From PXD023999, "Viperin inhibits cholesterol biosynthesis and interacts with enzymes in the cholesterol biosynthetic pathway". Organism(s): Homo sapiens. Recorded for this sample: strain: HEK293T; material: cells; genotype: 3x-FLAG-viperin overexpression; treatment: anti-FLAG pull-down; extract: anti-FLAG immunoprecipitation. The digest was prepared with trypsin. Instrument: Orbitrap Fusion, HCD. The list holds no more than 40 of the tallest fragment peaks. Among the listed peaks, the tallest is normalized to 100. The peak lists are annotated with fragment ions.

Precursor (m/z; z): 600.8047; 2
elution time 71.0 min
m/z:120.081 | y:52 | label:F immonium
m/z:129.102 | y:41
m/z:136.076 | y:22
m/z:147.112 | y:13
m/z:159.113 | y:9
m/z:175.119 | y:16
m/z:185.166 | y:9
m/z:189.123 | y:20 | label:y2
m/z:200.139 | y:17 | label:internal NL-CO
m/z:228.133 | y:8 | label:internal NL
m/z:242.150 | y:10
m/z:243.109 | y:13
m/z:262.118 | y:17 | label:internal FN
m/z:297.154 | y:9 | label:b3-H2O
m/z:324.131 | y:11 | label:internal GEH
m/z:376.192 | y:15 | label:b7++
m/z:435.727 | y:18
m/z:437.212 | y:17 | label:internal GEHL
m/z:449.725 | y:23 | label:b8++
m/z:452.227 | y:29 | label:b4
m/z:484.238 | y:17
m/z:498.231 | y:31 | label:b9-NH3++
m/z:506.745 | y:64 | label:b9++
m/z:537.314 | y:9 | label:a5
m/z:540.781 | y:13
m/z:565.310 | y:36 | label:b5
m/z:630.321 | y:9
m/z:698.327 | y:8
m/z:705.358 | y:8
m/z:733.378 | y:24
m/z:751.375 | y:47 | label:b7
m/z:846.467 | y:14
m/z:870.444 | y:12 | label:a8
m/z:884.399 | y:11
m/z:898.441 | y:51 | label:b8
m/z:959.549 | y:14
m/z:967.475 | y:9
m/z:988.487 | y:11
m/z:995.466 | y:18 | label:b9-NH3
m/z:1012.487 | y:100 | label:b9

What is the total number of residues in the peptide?
Length: 11 residues.

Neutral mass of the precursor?
In daltons, 1199.595, from (m/z − 1.00728) × 2.

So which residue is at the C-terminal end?
Residue: glycine (G).

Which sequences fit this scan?
KGEHLGEFNLG (confidence 99%)

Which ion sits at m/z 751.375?
m/z 751.375 is identified as b7, representing the first 7 residues (KGEHLGE), charge 1+.